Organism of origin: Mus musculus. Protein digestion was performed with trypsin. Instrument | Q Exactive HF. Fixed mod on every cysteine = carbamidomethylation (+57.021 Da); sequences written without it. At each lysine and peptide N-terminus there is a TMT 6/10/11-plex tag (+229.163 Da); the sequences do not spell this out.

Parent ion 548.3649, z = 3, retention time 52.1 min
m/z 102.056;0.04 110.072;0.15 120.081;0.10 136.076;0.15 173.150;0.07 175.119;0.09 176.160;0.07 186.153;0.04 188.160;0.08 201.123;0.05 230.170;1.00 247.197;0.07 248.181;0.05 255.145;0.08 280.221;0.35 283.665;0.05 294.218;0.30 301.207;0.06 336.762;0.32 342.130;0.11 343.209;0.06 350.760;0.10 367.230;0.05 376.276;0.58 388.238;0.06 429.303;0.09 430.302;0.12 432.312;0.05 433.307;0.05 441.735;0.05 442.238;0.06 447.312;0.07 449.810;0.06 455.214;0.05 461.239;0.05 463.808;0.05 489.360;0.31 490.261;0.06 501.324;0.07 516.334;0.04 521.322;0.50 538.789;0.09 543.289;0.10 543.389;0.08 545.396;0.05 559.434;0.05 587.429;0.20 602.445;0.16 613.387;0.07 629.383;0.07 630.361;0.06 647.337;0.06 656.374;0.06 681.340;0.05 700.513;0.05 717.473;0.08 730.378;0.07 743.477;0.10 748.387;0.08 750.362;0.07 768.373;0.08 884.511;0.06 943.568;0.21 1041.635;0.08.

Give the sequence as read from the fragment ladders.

The precursor ion at m/z 548.3649 carries charge 3+, so its neutral mass is 1642.073 Da.

Stepping through the y ions from the C-terminus, beginning from water plus a proton (19.018):
y1 376.276: +357.258 = K(+229.16)
y2 489.360: +113.084 = L/I
y3 602.445: +113.085 = L/I
y4 717.473: +115.028 = D
y6 943.568: +226.095 = perhaps E + P (order unknown)
Last y -> MH+ (whole peptide): 699.51 = perhaps K(+229.16) + L/I, after taking off the terminal +229.16 (order unknown)

b ions in order from the N-terminus, measured from a proton (1.007):
b1 587.429: +586.422 = K(+229.16) with the terminal +229.16
b2 700.513: +113.084 = L/I
b 1041.635: +341.122 = residues left unassigned
What remains between the final b ion and the whole peptide (MH+, less water)? 583.43 = residues left unassigned

From these steps alone: KL[226.095 Da]DLLK. Mass does not tell L from I, so L stands for either.

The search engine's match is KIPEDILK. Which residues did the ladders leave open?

226.095 Da is PE, whose residues add up to 226.095.
Calculated mass 1642.064 Da; observed 1642.073 Da.

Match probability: 99%
Marked peaks:
- immonium E, 102.056
- cleaved tag, 230.170
- b1(2+), 294.218
- internal-PED, 342.130
- b2(2+), 350.760
- y1, 376.276
- internal-IPED, 455.214
- b4(2+), 463.808
- y2, 489.360
- b5(2+), 521.322
- a1, 559.434
- b1, 587.429
- y3, 602.445
- b2, 700.513
- y4, 717.473
- y6, 943.568
- b5, 1041.635